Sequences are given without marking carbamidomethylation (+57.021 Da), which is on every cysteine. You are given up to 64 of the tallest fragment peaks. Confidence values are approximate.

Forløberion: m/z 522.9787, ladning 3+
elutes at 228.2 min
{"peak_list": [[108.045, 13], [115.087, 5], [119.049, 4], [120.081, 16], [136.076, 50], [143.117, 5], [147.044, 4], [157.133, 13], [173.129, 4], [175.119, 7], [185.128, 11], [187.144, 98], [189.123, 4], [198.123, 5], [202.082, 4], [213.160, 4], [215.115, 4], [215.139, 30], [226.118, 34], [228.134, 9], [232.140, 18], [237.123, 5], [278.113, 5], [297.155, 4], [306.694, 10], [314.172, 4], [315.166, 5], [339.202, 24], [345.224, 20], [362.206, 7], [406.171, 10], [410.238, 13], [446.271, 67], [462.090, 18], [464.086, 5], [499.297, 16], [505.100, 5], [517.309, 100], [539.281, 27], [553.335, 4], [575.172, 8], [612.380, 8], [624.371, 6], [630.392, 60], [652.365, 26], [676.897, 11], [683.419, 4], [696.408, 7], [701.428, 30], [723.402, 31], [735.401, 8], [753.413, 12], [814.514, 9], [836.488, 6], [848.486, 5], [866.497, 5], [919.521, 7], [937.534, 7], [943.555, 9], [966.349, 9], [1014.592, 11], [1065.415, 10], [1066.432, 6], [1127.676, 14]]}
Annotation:
m/z 175.119: y1 +R
m/z 232.140: y2 +G
m/z 345.224: y3 +L
m/z 446.271: y4 +T
m/z 517.309: y5 +A
m/z 630.392: y6 +L
m/z 701.428: y7 +A
m/z 814.514: y8 +L
m/z 943.555: y9 +E
m/z 1014.592: y10 +A
m/z 1127.676: y11 +L
m/z 676.897: y13²⁺ +PQ
m/z 215.139: b2 +TL
m/z 553.335: b5 +PQL
m/z 624.371: b6 +A
m/z 753.413: b7 +E
m/z 866.497: b8 +L
m/z 937.534: b9 +A
m/z 215.115: y2-NH3
m/z 499.297: y5-H2O
m/z 612.380: y6-H2O
m/z 306.694: y6-H2O²⁺
m/z 683.419: y7-H2O
m/z 735.401: b7-H2O
m/z 848.486: b8-H2O
m/z 919.521: b9-H2O
m/z 187.144: a2
m/z 157.133: internal-LA-CO
m/z 185.128: internal-LA
m/z 198.123: internal-PQ-CO
m/z 226.118: internal-PQ
m/z 314.172: internal-LAE
m/z 339.202: internal-LPQ
m/z 410.238: internal-PQLA
m/z 539.281: internal-PQLAE
m/z 652.365: internal-PQLAEL
Ranking:
- TLPQLAELALATLGR (0.99)
Modifications: none; Molecular formula: C70H123N19O21; Calculated monoisotopic mass: 1565.9141 Da; Matched intensity: 74%

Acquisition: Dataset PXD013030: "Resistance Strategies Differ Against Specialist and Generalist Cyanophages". The sample: organism: Synechococcus; treatment: uninfected. Cleaved with trypsin. Spectra were acquired by HCD fragmentation; the instrument was Q Exactive.